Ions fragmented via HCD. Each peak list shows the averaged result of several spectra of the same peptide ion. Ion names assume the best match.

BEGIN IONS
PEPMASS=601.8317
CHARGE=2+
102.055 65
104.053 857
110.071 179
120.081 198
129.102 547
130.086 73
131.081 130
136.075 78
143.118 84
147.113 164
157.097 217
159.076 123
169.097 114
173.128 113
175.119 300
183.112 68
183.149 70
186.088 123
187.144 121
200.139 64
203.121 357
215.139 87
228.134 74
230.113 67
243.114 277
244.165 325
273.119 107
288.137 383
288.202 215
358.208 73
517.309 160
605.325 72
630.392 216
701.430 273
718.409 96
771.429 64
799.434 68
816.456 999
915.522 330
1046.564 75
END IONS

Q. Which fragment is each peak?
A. 175.12 -> y1 +R, 517.31 -> y5, 630.39 -> y6 +L, 701.43 -> y7 +A, 816.46 -> y8 +N[Deamidated], 915.52 -> y9 +V, 1046.56 -> y10 +M, 157.10 -> b2 +GV, 288.14 -> b3 +M, 799.43 -> y8-NH3, 129.10 -> a2, 104.05 -> imm M

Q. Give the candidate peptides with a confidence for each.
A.
1) GVMVN[Deamidated]ALSLAAR (0.99)

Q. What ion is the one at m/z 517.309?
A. That peak, m/z 517.309, is y5: the last 5 residues (SLAAR), charge 1+.

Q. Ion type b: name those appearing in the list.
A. b2 and b3.